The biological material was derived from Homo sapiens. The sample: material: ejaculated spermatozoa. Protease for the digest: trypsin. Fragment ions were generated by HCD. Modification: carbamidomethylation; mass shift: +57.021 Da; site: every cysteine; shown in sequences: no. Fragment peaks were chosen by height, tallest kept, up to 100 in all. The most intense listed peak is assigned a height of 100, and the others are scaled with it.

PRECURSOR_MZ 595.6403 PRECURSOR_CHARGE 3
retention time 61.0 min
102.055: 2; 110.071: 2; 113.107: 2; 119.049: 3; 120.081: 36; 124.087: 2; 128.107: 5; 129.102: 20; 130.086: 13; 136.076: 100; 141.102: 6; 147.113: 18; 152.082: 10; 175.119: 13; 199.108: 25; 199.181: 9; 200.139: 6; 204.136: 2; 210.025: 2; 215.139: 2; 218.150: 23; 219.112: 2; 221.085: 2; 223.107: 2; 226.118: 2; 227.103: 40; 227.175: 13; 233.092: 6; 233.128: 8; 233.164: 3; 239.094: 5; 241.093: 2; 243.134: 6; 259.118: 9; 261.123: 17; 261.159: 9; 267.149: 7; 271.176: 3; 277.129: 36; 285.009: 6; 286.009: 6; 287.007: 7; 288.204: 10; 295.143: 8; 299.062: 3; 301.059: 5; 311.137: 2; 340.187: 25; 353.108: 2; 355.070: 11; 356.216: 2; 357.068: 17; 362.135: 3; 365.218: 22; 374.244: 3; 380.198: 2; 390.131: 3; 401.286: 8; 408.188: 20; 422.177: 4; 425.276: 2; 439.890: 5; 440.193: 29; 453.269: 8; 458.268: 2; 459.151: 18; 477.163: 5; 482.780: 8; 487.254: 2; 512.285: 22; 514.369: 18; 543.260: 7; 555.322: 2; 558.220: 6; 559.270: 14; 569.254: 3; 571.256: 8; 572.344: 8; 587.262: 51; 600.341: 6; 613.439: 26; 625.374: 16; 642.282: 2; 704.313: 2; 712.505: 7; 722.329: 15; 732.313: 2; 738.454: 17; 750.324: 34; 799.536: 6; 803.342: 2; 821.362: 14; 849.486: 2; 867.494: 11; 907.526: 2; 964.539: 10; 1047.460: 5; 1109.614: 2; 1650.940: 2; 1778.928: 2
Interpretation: (+42.01)-HPYFYAPELLFFAK
Estimated probability: 0.99
Formula: C92H121N17O20 | Calculated monoisotopic mass: 1783.8974 Da | Precursor error: +0.9 ppm | Organism: Homo sapiens | Neutral mass: 1783.899 Da | Order not fixed by the main ion series: H1-P2
Fragment matches: {"immonium E": 102.055, "immonium H": 110.071, "immonium F": 120.081, "y1-H2O": 129.102, "y1-NH3": 130.086, "immonium Y": 136.076, "y1": 147.113, "a1": 152.082, "PE-CO internal": 199.108, "LL-CO internal": 199.181, "y2-H2O": 200.139, "EL-CO internal": 215.139, "y2": 218.150, "FA internal": 219.112, "PE internal": 227.103, "LL internal": 227.175, "PY-CO internal": 233.128, "LF-CO internal": 233.164, "EL internal": 243.134, "b2-H2O": 259.118, "PY internal": 261.123, "LF internal": 261.159, "FF-CO internal": 267.149, "b2": 277.129, "FF internal": 295.143, "YF internal": 311.137, "PEL internal": 340.187, "ELL internal": 356.216, "y3": 365.218, "LLF internal": 374.244, "b3-H2O": 422.177, "b3": 440.193, "PELL internal": 453.269, "y8²⁺": 482.780, "y4": 512.285, "a4": 559.270, "b4-H2O": 569.254, "PYFY internal": 571.256, "b4": 587.262, "PELLF internal": 600.341, "y5": 625.374, "a5": 722.329, "b5-H2O": 732.313, "y6": 738.454, "b5": 750.324, "b6": 821.362, "y7-H2O": 849.486, "y7": 867.494, "b8": 1047.460}